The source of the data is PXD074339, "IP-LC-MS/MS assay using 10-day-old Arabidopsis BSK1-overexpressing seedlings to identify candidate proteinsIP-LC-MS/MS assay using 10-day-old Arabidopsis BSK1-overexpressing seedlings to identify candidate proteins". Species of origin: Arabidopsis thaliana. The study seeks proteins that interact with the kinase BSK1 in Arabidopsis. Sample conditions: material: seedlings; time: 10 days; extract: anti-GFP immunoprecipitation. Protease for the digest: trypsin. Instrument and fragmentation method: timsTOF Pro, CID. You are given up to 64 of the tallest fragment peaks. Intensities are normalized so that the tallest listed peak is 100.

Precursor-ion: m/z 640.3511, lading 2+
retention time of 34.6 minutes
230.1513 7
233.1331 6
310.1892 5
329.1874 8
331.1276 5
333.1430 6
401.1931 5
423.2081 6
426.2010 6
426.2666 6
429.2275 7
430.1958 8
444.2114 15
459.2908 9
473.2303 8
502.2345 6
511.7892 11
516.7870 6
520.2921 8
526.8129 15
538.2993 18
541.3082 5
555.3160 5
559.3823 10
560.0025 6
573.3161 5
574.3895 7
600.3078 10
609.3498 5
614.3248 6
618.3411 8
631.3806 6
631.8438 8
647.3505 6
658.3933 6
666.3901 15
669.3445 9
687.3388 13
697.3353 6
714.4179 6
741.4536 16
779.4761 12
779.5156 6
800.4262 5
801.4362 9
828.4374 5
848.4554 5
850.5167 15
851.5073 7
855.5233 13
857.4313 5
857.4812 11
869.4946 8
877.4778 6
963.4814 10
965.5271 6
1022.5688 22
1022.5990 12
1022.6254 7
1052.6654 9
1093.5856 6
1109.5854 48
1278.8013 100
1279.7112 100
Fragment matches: 538.2993 -> y4 | 666.3901 -> y5 +K | 779.4761 -> y6 +L | 850.5167 -> y7 +A | 965.5271 -> y8 +D | 1022.5688 -> y9 +G | 511.7892 -> y9(2+) | 1109.5854 -> y10 +S | 430.1958 -> b4 | 614.3248 -> b6 +AL | 857.4313 -> b8 +KD | 429.2275 -> b8(2+) | 520.2921 -> y4-H2O | 230.1513 -> a2 | 631.8438 -> p-NH3(2+) | 1279.7112 -> p | 331.1276 -> int SGDA
Proposed peptide: [Carbamidomethyl]-ISGDALKDLYK (85%); other (15%)
Formula: C57H94N14O19; Calculated monoisotopic mass: 1278.6820 Da; Error: +4.4 ppm; Intensity explained: 40%; Bond coverage: 8 of 10; Precursor neutral mass: 1278.688 Da